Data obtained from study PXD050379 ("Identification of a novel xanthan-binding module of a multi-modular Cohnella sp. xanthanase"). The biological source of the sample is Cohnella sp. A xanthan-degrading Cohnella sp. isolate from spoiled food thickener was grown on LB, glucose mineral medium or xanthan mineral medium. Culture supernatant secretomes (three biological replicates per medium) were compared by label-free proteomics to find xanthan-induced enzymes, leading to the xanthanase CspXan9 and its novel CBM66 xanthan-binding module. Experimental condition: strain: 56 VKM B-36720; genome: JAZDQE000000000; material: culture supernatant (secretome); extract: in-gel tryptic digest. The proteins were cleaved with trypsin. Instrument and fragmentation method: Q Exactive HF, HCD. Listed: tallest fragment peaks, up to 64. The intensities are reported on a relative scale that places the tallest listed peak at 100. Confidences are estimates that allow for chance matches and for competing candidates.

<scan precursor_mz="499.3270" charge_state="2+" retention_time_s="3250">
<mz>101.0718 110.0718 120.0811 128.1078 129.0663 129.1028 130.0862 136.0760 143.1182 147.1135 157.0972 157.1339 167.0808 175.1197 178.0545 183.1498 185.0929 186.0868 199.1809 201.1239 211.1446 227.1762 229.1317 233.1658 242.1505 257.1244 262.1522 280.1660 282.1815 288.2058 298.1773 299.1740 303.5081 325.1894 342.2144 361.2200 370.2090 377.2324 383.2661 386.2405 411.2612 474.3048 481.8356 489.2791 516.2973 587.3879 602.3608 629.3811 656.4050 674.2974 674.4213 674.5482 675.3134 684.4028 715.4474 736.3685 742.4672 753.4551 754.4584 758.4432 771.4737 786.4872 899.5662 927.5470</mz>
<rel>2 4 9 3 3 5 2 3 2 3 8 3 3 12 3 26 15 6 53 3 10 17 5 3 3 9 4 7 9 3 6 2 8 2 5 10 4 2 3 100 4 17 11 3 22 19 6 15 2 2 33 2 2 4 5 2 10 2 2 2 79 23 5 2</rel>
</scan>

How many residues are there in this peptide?
9 residues in total.

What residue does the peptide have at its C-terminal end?
R, that is, arginine.

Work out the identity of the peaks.
175.1197 y1+ +R | 262.1522 y2+ +S | 361.2200 y3+ +V | 474.3048 y4+ +L | 587.3879 y5+ +L | 674.4213 y6+ +S | 771.4737 y7+ +P | 386.2405 y7++ | 227.1762 b2+ +LL | 411.2612 b4+ +PS | 656.4050 y6-H2O+ | 377.2324 y7-H2O++ | 199.1809 a2+ | 383.2661 a4+ | 157.0972 PS-CO internal | 167.0808 PS-H2O internal | 183.1498 LP-CO internal | 185.0929 PS internal | 201.1239 SL internal | 211.1446 LP internal | 280.1660 LPS-H2O internal | 298.1773 LPS internal

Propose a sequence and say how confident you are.
LLPSLLVSR [confident, 99%]

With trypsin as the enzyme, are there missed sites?
No, none.

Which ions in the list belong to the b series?
b2 and b4.